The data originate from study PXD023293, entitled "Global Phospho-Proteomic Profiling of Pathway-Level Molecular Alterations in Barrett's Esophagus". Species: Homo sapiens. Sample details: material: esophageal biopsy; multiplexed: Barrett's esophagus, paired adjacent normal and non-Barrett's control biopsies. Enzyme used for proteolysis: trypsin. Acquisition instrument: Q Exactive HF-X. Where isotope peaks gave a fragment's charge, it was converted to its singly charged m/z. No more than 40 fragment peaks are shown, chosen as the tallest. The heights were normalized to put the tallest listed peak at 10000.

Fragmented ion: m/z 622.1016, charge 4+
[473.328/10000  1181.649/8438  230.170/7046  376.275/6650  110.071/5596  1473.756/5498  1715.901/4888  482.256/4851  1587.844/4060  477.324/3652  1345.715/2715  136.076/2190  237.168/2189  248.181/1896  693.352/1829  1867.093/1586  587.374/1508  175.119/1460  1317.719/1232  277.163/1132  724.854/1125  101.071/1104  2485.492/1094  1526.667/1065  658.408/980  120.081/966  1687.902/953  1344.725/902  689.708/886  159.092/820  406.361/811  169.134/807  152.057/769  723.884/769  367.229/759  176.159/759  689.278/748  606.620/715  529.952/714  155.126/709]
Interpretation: (tmt)-HDPNMK(tmt)YELQLANPK(tmt) [99%]
Modifications: a TMT 6/10/11-plex tag on the N-terminus, a TMT 6/10/11-plex tag on K6 and a TMT 6/10/11-plex tag on K15 | Explained intensity: 62% | Bond coverage: 10 of 14 | Measured neutral mass: 2484.377 Da | Order not shown by the fragments: P3-N4, M5-K6, L9-L11
Fragment annotation: 473.328: y2, 1181.649: b6, 230.170: whole tag, 376.275: y1, 110.071: imm. H, 1473.756: b8, 482.256: b2, 136.076: imm. Y, 237.168: y2^2, 693.352: b4, 587.374: y3, 101.071: imm. Q, 658.408: y4, 1344.725: b7, 367.229: b1